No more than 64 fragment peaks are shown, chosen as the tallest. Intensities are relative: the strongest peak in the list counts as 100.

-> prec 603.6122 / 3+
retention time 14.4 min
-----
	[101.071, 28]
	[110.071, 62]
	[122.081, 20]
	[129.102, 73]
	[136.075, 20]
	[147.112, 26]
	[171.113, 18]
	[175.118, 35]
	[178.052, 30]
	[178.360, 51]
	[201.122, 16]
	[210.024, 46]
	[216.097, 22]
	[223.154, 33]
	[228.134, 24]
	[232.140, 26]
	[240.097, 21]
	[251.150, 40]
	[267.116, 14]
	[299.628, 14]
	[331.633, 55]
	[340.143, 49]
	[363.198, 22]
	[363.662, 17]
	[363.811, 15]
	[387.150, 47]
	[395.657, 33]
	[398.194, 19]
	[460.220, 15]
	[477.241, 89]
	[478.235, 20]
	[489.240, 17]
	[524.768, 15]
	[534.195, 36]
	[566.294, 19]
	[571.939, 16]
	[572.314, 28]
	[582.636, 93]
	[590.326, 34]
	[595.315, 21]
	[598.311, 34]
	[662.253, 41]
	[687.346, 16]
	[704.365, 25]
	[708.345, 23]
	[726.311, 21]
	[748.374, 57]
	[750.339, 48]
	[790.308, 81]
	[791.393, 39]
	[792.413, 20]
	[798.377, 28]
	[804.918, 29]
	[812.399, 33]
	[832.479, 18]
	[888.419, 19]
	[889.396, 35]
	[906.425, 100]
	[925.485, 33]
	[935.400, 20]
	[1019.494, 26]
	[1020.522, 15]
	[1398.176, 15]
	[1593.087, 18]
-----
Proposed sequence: DRDM(ox)QQLDSNLNSTR - 99%
Modifications: oxidation on M4
Mass error: +1.6 ppm
Bonds covered: 10 of 14
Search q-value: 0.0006
Taxon: Homo sapiens
Neutral mass: 1807.815 Da
Fragment matches: [(175.118, "y1+"), (363.198, "y3+"), (477.241, "y4+"), (590.326, "y5+"), (704.365, "y6+"), (791.393, "y7+"), (906.425, "y8+"), (1019.494, "y9+"), (534.195, "b4+"), (662.253, "b5+"), (331.633, "b5++"), (790.308, "b6+"), (395.657, "b6++"), (460.220, "y4-NH3+"), (572.314, "y5-H2O+"), (687.346, "y6-NH3+"), (888.419, "y8-H2O+"), (889.396, "y8-NH3+"), (726.311, "b6-CH4SO+"), (387.150, "b6-NH3++"), (101.071, "imm(Q)")]

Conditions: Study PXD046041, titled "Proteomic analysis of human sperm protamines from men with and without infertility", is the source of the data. Sample from Homo sapiens. Sample details: material: sperm; extract: acid-extracted protamines, gel bands of protamine 1 and 2. Protein digestion was performed with trypsin. Data acquired on Orbitrap Fusion Lumos.